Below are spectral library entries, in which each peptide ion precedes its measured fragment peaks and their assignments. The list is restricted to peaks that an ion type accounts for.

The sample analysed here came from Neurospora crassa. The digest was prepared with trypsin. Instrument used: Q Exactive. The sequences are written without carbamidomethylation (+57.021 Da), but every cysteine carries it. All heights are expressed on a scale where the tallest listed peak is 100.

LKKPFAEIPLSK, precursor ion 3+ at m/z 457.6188
129.103   100% y1-H2O
444.282   38% y4
234.145   35% y2
147.113   22% y1
120.081   20% Imm-F
130.087   17% y1-NH3
445.209   13% internal-PFAE
216.135   10% y2-H2O
347.228   10% y3
298.176   9% internal-PLS
222.645   8% y4 2+
102.056   7% Imm-E
814.478   5% b7
242.186   4% b2
558.293   4% internal-PFAEI
557.366   3% y5
1001.565   3% y9
426.272   3% y4-H2O
757.447   3% y7
329.223   3% y3-H2O
Confidence: 0.99